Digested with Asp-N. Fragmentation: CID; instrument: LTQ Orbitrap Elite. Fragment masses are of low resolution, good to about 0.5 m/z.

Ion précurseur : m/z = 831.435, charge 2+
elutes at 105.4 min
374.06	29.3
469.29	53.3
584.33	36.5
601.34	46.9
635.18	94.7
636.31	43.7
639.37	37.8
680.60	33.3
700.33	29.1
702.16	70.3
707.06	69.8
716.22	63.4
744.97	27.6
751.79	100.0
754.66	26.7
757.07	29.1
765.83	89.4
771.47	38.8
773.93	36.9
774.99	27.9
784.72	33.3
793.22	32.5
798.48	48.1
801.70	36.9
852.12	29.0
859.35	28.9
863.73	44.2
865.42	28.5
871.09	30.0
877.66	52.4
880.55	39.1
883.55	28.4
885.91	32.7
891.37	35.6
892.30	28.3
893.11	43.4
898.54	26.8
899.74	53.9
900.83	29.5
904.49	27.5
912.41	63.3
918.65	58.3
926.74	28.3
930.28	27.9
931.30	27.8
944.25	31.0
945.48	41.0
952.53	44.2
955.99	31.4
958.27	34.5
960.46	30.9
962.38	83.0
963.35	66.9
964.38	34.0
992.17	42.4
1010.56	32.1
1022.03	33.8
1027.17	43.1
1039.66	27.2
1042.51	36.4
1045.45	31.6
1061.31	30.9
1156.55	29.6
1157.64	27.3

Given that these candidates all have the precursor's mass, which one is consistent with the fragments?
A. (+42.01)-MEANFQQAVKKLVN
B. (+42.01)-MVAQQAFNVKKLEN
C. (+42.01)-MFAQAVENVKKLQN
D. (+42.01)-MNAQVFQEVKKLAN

(+42.01)-MEANFQQAVKKLVN, option A.

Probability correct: 0.99
Peak identities: 374.06 b3; 601.34 y5; 635.18 b5; 636.31 b5 isotope; 680.60 y12++; 700.33 y6; 744.97 y13++; 771.47 y7; 891.37 b7; 962.38 b8